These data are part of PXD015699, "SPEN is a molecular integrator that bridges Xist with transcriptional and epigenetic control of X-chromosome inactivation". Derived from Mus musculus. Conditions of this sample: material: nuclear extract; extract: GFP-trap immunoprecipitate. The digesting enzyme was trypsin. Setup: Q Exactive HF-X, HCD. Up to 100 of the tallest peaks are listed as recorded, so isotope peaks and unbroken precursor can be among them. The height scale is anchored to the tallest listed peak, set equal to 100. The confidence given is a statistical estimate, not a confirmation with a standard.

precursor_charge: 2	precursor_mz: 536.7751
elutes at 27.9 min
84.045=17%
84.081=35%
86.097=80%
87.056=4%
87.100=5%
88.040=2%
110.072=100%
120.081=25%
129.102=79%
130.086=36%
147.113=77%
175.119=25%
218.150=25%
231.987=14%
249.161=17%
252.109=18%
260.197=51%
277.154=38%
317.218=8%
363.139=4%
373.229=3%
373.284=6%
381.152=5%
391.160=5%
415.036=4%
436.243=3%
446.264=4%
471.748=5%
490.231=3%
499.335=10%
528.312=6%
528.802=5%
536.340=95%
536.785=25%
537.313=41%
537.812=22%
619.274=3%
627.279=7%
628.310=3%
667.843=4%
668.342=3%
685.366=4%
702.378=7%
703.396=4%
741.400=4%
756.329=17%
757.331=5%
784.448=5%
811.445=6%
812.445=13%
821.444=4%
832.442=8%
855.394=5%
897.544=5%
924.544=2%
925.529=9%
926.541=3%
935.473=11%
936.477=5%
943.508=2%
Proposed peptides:
1. HNEFVEVAK (confidence 99%)
Monoisotopic mass: 1071.5349 Da | Share of listed intensity explained: 48% | Bond coverage: 7 of 8 | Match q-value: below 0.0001 | Protein's organism: Mus musculus | Precursor neutral mass: 1071.536 Da | Order not shown by the fragments: F4-V5
Fragment matches: 110.072 -> H immonium, 129.102 -> y_1-H2O, 147.113 -> y_1, 130.086 -> y_1-NH3, 84.081 -> K-NH3 immonium, 120.081 -> F immonium, 218.150 -> y_2, 252.109 -> b_2, 756.329 -> b_6, 84.045 -> E-H2O immonium, 935.473 -> y_8, 317.218 -> y_3, 627.279 -> b_5, 757.331 -> b_6 isotope, 381.152 -> b_3, 855.394 -> b_7, 391.160 -> internal NEF, 936.477 -> y_8 isotope, 446.264 -> y_4, 87.056 -> N immonium, 821.444 -> y_7, 363.139 -> b_3-H2O, 490.231 -> internal NEFV